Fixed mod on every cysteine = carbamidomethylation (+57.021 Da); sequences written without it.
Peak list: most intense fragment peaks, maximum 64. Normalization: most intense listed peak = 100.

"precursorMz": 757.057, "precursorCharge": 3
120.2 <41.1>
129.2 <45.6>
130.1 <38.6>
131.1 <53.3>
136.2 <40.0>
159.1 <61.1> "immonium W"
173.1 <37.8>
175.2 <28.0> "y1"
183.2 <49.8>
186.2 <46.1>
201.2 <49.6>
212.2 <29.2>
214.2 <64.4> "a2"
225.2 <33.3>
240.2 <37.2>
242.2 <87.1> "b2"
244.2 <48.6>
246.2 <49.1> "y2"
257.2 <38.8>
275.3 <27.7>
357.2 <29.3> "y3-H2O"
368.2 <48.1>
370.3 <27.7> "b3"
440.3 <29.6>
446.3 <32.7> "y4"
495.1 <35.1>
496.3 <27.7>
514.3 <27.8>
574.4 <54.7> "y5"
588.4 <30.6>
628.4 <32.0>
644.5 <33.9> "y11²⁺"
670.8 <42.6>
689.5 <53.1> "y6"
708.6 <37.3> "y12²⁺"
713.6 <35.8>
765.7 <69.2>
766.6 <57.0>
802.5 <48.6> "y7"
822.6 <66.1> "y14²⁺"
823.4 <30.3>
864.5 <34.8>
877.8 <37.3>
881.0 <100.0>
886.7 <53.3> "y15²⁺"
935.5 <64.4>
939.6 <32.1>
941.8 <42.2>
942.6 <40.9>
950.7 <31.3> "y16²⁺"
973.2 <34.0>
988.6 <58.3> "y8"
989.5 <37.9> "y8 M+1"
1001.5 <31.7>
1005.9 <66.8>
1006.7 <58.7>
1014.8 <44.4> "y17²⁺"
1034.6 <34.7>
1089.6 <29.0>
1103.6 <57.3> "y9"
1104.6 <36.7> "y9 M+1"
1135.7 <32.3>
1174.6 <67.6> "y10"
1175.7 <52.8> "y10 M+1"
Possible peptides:
  LQQQQIDQLADWLDKAEAR (99%)
Molecular formula: C98H157N29O33; Explained intensity: 39%; Bond coverage: 15 of 18; Measured neutral mass: 2268.149 Da

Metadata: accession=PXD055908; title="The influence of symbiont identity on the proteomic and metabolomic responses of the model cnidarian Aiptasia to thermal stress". Source species: Exaiptasia diaphana. Sample conditions: material: host tissue fraction (symbionts removed). enzyme=trypsin. Instrument and fragmentation method: Orbitrap Fusion Lumos, HCD. Low-resolution MS/MS; allow 0.5 m/z on fragment masses.